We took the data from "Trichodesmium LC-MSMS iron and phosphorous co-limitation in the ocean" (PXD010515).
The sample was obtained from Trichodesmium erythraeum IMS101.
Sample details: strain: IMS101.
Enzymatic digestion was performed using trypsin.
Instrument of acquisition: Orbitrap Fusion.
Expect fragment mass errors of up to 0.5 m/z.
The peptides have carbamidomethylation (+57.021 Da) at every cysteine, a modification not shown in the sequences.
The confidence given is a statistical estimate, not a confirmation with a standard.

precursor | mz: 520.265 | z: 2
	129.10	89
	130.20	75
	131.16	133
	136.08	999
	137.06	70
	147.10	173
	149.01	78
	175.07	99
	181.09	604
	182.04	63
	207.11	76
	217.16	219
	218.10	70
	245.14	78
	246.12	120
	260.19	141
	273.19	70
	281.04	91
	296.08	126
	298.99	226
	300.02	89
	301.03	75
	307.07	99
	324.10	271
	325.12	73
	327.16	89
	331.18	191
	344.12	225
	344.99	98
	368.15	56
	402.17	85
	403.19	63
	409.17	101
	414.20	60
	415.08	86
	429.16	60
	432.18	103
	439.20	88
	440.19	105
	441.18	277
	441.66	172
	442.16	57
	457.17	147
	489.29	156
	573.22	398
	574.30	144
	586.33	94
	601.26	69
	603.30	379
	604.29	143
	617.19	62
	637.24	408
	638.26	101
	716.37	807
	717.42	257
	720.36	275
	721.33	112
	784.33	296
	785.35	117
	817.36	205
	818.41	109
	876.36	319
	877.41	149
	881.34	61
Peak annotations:
- 129.10: y1-H2O
- 147.10: y1
- 245.14: y5 2+
- 260.19: y2
- 296.08: a2
- 324.10: b2
- 331.18: y3
- 402.17: y4
- 409.17: a3
- 489.29: y5
- 586.33: y6-NH3
- 603.30: y6
- 604.29: y6 M+1
- 716.37: y7
- 717.42: y7 M+1
- 876.36: y8
- 877.41: y8 M+1
Best match: YCLNSAALK, confident
Chemical formula: C45H74N12O14S | Order taken from the database: none